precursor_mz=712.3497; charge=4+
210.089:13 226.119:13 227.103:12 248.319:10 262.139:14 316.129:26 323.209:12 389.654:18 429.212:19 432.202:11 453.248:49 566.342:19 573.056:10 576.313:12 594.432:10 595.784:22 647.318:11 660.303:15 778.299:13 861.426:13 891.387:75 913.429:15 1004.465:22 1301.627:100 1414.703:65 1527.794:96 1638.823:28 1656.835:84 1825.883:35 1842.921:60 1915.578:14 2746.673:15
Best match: SM(ox)GGK(cam)EDLIWELLNQAQEHFGKDK 10% / (cam)-SM(ox)GGKEDLIWELLNQAQEHFGKDK 10% / SM(ox)GGKE(cam)DLIWELLNQAQEHFGKDK 10% / SM(ox)GGKED(cam)LIWELLNQAQEHFGKDK 5%
The doubt is over which residue is modified.
Precursor neutral mass: 2845.370 Da
What each peak is, assuming the first:
m/z 262.139: y2
m/z 316.129: WE internal
m/z 389.654: b7^2
m/z 429.212: IWE internal
m/z 576.313: y5-18
m/z 595.784: b10^2
m/z 660.303: b11^2
m/z 778.299: b7
m/z 891.387: b8
m/z 913.429: y15-17^2
m/z 1004.465: b9
m/z 1301.627: y11
m/z 1414.703: y12
m/z 1527.794: y13
m/z 1638.823: y14-18
m/z 1656.835: y14
m/z 1825.883: y15-17
m/z 1842.921: y15

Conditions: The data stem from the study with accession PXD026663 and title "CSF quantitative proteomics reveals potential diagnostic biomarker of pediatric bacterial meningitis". Species of origin: Homo sapiens. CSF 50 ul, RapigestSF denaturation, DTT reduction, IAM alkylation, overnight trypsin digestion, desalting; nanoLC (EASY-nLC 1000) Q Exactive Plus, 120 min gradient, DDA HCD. Enzyme: trypsin. Fragment m/z values are singly charged equivalents where a charge could be assigned, and as recorded otherwise.